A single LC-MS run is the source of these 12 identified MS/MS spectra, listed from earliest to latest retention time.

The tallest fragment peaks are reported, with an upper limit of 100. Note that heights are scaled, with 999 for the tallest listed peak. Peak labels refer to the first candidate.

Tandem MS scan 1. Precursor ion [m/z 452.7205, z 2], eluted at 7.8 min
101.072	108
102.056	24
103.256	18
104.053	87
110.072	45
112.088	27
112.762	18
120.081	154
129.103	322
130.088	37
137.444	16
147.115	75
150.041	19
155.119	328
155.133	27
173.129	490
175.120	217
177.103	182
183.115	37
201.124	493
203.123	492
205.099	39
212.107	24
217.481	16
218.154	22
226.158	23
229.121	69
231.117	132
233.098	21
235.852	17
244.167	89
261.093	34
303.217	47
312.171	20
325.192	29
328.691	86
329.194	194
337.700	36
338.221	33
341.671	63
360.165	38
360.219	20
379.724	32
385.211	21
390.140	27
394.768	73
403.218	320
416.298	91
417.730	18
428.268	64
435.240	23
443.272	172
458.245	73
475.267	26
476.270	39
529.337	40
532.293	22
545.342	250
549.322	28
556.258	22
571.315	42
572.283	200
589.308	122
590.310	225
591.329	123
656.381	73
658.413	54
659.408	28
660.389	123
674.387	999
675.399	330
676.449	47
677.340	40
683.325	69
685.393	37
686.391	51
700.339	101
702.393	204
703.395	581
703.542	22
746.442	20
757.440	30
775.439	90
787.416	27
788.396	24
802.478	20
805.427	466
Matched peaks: y1+ at 175.120 | y3+ at 329.194 | y5+ at 572.283 | y6+ at 700.339 | b2+ at 205.099 | y3-NH3+ at 312.171 | y6-H2O++ at 341.671 | a2+ at 177.103 | immonium Q at 101.072 | immonium E at 102.056 | immonium R-NH3 at 112.088 | immonium F at 120.081
Proposed sequence: GFQNEPGR
Match confidence: strong
Mass error: +7.3 ppm
Precursor neutral mass: 903.426 Da
Likely interfering peptide: VMEELKR/2 at m/z 452.75, with b2+ at 231.117 | y2+ at 303.217 | y3+ at 416.298 | y4+ at 545.342 | y5+ at 674.387 | y6+ at 805.427

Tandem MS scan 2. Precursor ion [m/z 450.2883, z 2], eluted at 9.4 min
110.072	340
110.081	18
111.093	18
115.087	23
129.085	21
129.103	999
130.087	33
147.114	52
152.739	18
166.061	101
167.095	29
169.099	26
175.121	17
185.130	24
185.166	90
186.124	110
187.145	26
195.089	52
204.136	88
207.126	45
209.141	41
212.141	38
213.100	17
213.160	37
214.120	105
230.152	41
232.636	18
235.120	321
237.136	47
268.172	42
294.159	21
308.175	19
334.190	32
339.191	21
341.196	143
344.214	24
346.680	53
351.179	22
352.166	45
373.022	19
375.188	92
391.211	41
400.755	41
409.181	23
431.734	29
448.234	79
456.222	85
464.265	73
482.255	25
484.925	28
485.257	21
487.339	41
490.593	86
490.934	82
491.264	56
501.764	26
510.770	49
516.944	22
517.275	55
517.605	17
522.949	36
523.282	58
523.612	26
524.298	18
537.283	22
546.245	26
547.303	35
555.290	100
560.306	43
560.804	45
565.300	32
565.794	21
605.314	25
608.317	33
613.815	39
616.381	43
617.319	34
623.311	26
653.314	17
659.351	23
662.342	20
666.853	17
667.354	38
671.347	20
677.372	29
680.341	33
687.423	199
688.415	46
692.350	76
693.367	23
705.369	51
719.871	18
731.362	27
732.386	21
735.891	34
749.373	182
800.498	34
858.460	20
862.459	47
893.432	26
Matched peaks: y1+ at 175.121 | y4+ at 487.339 | y5+ at 616.381 | y6+ at 687.423 | y6++ at 344.214 | y7+ at 800.498 | y7++ at 400.755 | b2+ at 213.160 | a2+ at 185.166
Proposed sequence: VLAEALKR
Match confidence: strong
Mass error: +2.3 ppm
Precursor neutral mass: 898.562 Da
Likely interfering peptide: TKPHVNVGTIGHVDHGK/4 at m/z 449.75, with y1+ at 147.114 | y2+ at 204.136 | b2+ at 230.152 | y3+ at 341.196 | y4+ at 456.222 | b4+ at 464.265 | y5+ at 555.290 | y6+ at 692.350 | y7+ at 749.373 | y8+ at 862.459

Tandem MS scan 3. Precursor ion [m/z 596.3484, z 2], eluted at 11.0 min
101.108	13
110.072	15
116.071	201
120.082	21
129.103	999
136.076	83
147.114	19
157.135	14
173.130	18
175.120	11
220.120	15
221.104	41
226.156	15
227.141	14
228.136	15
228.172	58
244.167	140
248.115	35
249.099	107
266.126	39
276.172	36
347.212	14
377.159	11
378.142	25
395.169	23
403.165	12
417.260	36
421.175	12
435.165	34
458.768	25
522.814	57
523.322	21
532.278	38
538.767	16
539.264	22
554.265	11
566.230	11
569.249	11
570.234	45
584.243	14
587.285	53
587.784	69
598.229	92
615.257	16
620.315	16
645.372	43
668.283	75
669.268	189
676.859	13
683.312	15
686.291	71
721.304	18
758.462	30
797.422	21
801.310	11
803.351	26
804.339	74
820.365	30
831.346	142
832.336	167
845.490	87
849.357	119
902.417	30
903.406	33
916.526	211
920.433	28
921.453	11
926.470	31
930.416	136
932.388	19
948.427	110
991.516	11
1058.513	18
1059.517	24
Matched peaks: y1+ at 175.120 | y3+ at 417.260 | y5+ at 645.372 | y6+ at 758.462 | y7+ at 845.490 | y8+ at 916.526 | y8++ at 458.768 | y9++ at 522.814 | b2+ at 276.172 | b3+ at 347.212 | immonium K at 101.108 | immonium F at 120.082
Proposed sequence: FKASLLDKNR
Match confidence: strong
Mass error: +4.3 ppm
Precursor neutral mass: 1190.682 Da
Likely interfering peptide: QHEGYAYVKP/2 at m/z 596.30, with y1+ at 116.071 | y2+ at 244.167 | b2+ at 266.126 | b3+ at 395.169 | b5+ at 615.257 | b6+ at 686.291 | y7+ at 797.422 | b7+ at 849.357 | y8+ at 926.470 | b8+ at 948.427

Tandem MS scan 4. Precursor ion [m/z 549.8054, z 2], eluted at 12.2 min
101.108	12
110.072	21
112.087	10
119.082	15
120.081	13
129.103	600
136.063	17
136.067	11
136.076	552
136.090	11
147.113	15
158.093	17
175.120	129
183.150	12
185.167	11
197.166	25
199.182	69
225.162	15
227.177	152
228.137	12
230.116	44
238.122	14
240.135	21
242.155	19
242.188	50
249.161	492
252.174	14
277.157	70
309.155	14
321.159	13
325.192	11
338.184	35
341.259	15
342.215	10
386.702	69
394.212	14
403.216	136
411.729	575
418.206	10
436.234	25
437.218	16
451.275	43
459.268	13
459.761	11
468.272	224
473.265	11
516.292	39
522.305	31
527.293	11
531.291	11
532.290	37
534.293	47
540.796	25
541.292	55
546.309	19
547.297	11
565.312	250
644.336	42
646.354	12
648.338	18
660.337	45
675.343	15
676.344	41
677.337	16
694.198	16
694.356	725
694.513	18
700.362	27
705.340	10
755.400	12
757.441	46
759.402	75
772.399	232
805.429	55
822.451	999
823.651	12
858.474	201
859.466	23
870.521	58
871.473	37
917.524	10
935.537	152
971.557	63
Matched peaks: y1+ at 175.120 | y2+ at 338.184 | y4+ at 565.312 | y5+ at 694.356 | y6+ at 822.451 | y6++ at 411.729 | y7+ at 935.537 | y7++ at 468.272 | b2+ at 277.157 | b4+ at 534.293 | b5+ at 648.338 | y1-NH3+ at 158.093 | y2-NH3+ at 321.159 | y5-H2O+ at 676.344 | y6-NH3+ at 805.429 | y6-NH3++ at 403.216 | y7-H2O+ at 917.524 | y7-H2O++ at 459.268 | y7-NH3++ at 459.761 | a2+ at 249.161 | prec-H2O++ at 540.796 | prec-NH3++ at 541.292 | internal NL at 228.137 | immonium K at 101.108 | immonium R-NH3 at 112.087 | immonium Y at 136.076
Proposed sequence: YLKENLYR
Match confidence: very strong
Mass error: +8.5 ppm
Precursor neutral mass: 1097.596 Da
Likely interfering peptide: KIVVEENIR/2 at m/z 550.33, with b2+ at 242.188 | b3+ at 341.259 | y4+ at 531.291 | y5+ at 660.337 | y6+ at 759.402 | y7+ at 858.474 | y8+ at 971.557

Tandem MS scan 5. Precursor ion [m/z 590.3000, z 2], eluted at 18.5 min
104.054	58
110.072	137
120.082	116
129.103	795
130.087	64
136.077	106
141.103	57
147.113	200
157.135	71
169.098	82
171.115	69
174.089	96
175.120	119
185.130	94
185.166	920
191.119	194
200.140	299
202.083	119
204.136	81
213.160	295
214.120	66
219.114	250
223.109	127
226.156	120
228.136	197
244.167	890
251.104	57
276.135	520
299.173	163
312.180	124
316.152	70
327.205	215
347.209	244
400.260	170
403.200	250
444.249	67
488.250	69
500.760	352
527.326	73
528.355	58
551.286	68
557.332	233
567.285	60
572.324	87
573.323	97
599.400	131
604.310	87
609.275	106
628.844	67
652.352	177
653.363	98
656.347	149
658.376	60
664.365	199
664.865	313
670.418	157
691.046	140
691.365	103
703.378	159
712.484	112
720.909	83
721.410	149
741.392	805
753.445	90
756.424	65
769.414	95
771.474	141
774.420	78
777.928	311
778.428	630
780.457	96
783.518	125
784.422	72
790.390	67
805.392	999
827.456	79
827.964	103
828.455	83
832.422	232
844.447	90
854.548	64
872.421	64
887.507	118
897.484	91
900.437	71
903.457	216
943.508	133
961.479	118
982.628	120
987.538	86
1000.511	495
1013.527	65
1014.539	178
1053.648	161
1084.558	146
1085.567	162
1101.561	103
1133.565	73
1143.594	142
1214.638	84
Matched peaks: y1+ at 175.120 | y5+ at 609.275 | y7+ at 805.392 | y7++ at 403.200 | y9+ at 961.479 | b2+ at 219.114 | b3+ at 276.135 | y7-CH4SO+ at 741.392 | y9-CH4SO+ at 897.484 | a2+ at 191.119 | immonium M at 104.054 | immonium F at 120.082
Proposed sequence: AFGVPVTM(ox)EGR
Match confidence: very strong
Mass error: +8.5 ppm
Precursor neutral mass: 1178.585 Da
Likely interfering peptide: KSDLILTPAEVERDGK/3 at m/z 591.00, with y1+ at 147.113 | y2+ at 204.136 | b4+ at 444.249 | b5+ at 557.332 | y5+ at 604.310 | b6+ at 670.418 | y6+ at 703.378 | y7+ at 832.422 | y8+ at 903.457 | y9+ at 1000.511 | y10+ at 1101.561 | y11+ at 1214.638

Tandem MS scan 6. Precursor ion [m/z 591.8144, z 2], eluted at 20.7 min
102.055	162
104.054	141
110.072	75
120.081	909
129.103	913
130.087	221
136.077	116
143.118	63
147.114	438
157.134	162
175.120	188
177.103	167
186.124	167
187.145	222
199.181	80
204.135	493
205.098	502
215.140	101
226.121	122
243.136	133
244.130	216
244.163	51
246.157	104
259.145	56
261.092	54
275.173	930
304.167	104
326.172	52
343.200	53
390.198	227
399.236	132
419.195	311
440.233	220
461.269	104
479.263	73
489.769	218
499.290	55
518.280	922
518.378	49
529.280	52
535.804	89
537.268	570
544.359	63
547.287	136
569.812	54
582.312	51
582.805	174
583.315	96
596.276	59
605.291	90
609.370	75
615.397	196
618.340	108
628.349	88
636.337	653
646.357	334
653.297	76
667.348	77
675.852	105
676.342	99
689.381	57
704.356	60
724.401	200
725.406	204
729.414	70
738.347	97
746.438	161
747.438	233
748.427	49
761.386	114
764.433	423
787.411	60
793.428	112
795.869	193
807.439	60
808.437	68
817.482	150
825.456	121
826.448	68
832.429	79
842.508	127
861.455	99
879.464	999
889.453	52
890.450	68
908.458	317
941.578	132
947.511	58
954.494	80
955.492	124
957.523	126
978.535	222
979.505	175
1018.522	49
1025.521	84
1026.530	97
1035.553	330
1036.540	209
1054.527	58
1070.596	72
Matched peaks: y1+ at 147.114 | y2+ at 204.135 | y3+ at 275.173 | y4+ at 390.198 | y5+ at 537.268 | y6+ at 636.337 | y7+ at 764.433 | y8+ at 879.464 | y8++ at 440.233 | y9+ at 978.535 | y9++ at 489.769 | y10+ at 1035.553 | y10++ at 518.280 | b2+ at 205.098 | b3+ at 304.167 | b4+ at 419.195 | b5+ at 547.287 | b6+ at 646.357 | b7+ at 793.428 | b8+ at 908.458 | y1-H2O+ at 129.103 | y1-NH3+ at 130.087 | y2-H2O+ at 186.124 | y8-H2O+ at 861.455 | y10-NH3+ at 1018.522 | b5-H2O+ at 529.280 | b6-H2O+ at 628.349 | b8-H2O+ at 890.450 | a2+ at 177.103 | prec-H2O++ at 582.805 | internal DK at 244.130 | internal VDK at 343.200 | immonium F at 120.081
Proposed sequence: FGVDKVFDAGK
Match confidence: very strong
Mass error: +5.2 ppm
Precursor neutral mass: 1181.614 Da
Likely interfering peptide: RIEPLDTEAMAQIRK/3 at m/z 590.99, with b3+ at 399.236 | y4+ at 544.359 | y5+ at 615.397 | b6+ at 724.401 | y6+ at 746.438 | y7+ at 817.482 | b7+ at 825.456 | b8+ at 954.494

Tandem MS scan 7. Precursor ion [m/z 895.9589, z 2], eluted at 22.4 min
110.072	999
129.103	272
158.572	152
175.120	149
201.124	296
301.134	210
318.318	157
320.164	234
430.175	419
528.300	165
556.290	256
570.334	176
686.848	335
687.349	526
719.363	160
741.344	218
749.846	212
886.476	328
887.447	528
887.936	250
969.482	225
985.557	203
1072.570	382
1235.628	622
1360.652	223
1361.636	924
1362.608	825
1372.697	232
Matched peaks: y1+ at 175.120 | y6+ at 570.334 | y9+ at 886.476 | y11+ at 1072.570 | y12+ at 1235.628 | y13+ at 1372.697 | y13++ at 686.848 | b3+ at 320.164 | b5+ at 556.290 | b6+ at 719.363 | a5+ at 528.300 | prec-NH3++ at 887.447 | internal HY at 301.134 | immonium H at 110.072 | y13++ isotope at 687.349
Proposed sequence: YGVVHYSVANMPGAVAR
Match confidence: strong
Mass error: +5.5 ppm
Precursor neutral mass: 1789.903 Da

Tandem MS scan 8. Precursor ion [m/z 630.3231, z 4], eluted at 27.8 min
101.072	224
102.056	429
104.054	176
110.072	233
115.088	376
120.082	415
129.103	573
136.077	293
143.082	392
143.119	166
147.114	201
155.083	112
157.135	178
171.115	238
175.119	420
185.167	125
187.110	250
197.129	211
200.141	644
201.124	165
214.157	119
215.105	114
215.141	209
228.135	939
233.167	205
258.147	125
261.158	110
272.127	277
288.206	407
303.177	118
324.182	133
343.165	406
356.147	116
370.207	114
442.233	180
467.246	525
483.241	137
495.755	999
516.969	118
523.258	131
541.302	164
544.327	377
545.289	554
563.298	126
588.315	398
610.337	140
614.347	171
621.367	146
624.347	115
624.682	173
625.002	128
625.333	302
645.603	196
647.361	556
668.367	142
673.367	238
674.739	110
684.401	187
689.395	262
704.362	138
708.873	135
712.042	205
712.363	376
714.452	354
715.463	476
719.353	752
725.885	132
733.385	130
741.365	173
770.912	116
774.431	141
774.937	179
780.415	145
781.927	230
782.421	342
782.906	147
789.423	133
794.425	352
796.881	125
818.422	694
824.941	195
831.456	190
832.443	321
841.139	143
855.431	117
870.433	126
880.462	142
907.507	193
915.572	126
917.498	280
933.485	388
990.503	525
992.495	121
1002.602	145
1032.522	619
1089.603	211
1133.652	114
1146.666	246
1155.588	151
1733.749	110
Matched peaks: y1+ at 175.119 | y5+ at 544.327 | y6+ at 673.367 | y8+ at 933.485 | y8++ at 467.246 | y9+ at 990.503 | y9++ at 495.755 | y10++ at 545.289 | y16++ at 880.462 | b2+ at 143.082 | b3+ at 272.127 | y7-H2O+ at 818.422 | b7-H2O+ at 741.365 | b8-NH3+ at 855.431 | a2+ at 115.088 | immonium E at 102.056 | immonium M at 104.054 | immonium Y at 136.077
Proposed sequence: AAEIMDKLEEEGIVGPYEGSKPR
Match confidence: strong
Mass error: +8.4 ppm
Precursor neutral mass: 2517.263 Da

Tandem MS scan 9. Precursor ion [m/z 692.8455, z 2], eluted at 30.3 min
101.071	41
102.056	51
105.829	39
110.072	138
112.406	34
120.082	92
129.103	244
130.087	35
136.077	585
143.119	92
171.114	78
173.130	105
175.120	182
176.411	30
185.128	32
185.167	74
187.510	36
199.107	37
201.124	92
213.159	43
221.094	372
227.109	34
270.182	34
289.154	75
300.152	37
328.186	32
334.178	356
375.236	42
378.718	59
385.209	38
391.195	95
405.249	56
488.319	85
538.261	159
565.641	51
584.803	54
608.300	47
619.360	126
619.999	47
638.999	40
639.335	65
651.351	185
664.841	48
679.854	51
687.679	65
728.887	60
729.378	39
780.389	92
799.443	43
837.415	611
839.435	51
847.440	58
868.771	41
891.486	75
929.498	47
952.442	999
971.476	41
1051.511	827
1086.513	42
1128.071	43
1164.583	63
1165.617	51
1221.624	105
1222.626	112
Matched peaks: y1+ at 175.120 | y3+ at 391.195 | y4+ at 538.261 | y5+ at 651.351 | y6+ at 780.389 | y7+ at 837.415 | y8+ at 952.442 | y9+ at 1051.511 | y11+ at 1221.624 | b2+ at 221.094 | b3+ at 334.178 | internal GI-CO at 143.119 | internal GI at 171.114 | internal IV-CO at 185.167 | internal IV at 213.159 | internal GIV at 270.182 | internal IVD at 328.186 | internal GIVD at 385.209 | immonium E at 102.056 | immonium F at 120.082 | immonium Y at 136.077 | y11+ isotope at 1222.626
Proposed sequence: YGIVDGELFSER
Match confidence: very strong
Mass error: +6.8 ppm
Precursor neutral mass: 1383.676 Da

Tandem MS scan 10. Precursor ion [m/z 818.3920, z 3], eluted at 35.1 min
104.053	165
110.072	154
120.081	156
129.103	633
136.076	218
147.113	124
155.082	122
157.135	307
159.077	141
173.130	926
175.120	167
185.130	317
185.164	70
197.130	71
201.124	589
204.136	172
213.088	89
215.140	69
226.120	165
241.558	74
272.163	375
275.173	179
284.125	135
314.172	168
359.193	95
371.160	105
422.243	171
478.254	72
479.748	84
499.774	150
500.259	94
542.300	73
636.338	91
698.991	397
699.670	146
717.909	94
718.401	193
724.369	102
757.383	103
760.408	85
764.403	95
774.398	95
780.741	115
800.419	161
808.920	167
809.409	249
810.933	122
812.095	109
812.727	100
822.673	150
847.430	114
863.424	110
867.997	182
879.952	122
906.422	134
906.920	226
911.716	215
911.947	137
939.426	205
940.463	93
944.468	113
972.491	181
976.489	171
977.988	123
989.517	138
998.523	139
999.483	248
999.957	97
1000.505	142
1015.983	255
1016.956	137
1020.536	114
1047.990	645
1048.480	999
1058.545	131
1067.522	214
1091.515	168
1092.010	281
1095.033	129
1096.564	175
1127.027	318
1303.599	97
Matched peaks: y1+ at 147.113 | y2+ at 204.136 | y3+ at 275.173 | y4+ at 422.243 | y6+ at 636.338 | y9+ at 939.426 | y10+ at 1067.522 | y16++ at 906.422 | y19++ at 1047.990 | y20++ at 1091.515 | y21++ at 1127.027 | b2+ at 201.124 | b3+ at 272.163 | b4+ at 359.193 | y1-H2O+ at 129.103 | y19-CH4SO++ at 1015.983 | a2+ at 173.130 | prec-NH3+++ at 812.727 | internal PGE at 284.125 | internal SPGE at 371.160 | immonium M at 104.053 | immonium F at 120.081 | immonium Y at 136.076 | y16++ isotope at 906.920 | y20++ isotope at 1092.010
Proposed sequence: SIASPGESYFSM(ox)IKGMDDVFAGK
Match confidence: very strong
Mass error: +10.2 ppm
Precursor neutral mass: 2452.154 Da

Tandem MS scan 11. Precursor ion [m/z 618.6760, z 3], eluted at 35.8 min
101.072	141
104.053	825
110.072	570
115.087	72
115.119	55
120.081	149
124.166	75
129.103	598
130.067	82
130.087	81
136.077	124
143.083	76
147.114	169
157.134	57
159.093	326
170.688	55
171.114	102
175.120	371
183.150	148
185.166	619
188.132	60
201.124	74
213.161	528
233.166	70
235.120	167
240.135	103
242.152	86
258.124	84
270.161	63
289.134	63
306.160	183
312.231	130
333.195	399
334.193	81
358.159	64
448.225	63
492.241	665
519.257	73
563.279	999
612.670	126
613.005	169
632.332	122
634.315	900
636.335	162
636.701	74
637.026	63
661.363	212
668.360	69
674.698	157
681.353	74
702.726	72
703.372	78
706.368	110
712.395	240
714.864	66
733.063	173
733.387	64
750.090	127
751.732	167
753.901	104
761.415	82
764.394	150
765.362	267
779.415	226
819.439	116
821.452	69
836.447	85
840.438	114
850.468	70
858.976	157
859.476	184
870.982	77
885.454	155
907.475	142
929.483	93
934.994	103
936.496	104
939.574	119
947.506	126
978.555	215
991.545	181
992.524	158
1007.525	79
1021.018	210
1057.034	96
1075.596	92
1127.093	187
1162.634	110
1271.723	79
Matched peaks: y1+ at 147.114 | y2+ at 333.195 | y3+ at 448.225 | y4+ at 519.257 | y5+ at 632.332 | y6+ at 779.415 | y12++ at 703.372 | y13++ at 753.901 | y15++ at 858.976 | b2+ at 235.120 | b7+ at 706.368 | b8+ at 819.439 | b9+ at 947.506 | b10+ at 1075.596 | b14++ at 761.415 | y1-H2O+ at 129.103 | y1-NH3+ at 130.087 | y15-NH3++ at 850.468 | b9-H2O+ at 929.483 | prec-H2O+++ at 612.670 | prec-NH3+++ at 613.005 | internal AGI at 242.152 | immonium Q at 101.072 | immonium H at 110.072 | immonium F at 120.081 | immonium W at 159.093 | y15++ isotope at 859.476
Proposed sequence: HPLTEAGIQKFLADWK
Match confidence: very strong
Mass error: +12.2 ppm
Precursor neutral mass: 1853.006 Da
Likely interfering peptide: IVVAYDKTGKPITTHDLEVDGAMAAWMR/5 at m/z 618.52, with y1+ at 175.120 | b2+ at 213.161 | y2+ at 306.160 | b3+ at 312.231 | y3+ at 492.241 | y4+ at 563.279 | y5+ at 634.315 | b6+ at 661.363 | y6+ at 765.362

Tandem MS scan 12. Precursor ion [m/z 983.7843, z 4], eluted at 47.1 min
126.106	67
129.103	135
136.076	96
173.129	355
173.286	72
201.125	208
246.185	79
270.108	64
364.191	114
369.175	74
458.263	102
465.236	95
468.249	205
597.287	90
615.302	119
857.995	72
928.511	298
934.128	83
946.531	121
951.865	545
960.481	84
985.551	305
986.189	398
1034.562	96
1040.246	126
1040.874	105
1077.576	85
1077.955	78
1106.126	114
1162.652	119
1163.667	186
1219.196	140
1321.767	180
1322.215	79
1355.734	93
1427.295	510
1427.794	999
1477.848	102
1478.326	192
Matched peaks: y2+ at 246.185 | y8+ at 928.511 | y21++ at 1162.652 | y22++ at 1219.196 | y26++ at 1427.295 | y26+++ at 951.865 | y27+++ at 985.551 | y29+++ at 1077.576 | b2+ at 201.125 | b6+ at 615.302 | b29+++ at 1034.562 | y1-H2O+ at 129.103 | b5-H2O+ at 468.249 | b6-H2O+ at 597.287 | b9-H2O+ at 960.481 | a2+ at 173.129 | internal PDG at 270.108 | internal SLY at 364.191 | internal SLYT at 465.236 | immonium Y at 136.076 | y26++ isotope at 1427.794
Proposed sequence: TVDGLESLYTPDGFLNMDLAKLLALQGKPTQVQEVK
Match confidence: strong
Mass error: +10.9 ppm
Precursor neutral mass: 3931.108 Da

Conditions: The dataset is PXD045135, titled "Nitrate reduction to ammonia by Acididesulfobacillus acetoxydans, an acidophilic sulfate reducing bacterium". Organism(s): Acididesulfobacillus acetoxydans. Sample details: strain: DSM 29876; material: cells; medium: anoxic basal medium with glycerol and yeast extract; time: mid-exponential phase; treatment: nitrate as electron acceptor (20 mM nitrate). The peptides come from proteins digested with trypsin. For these measurements the instrument was Orbitrap Exploris 480 and fragmentation was done by HCD.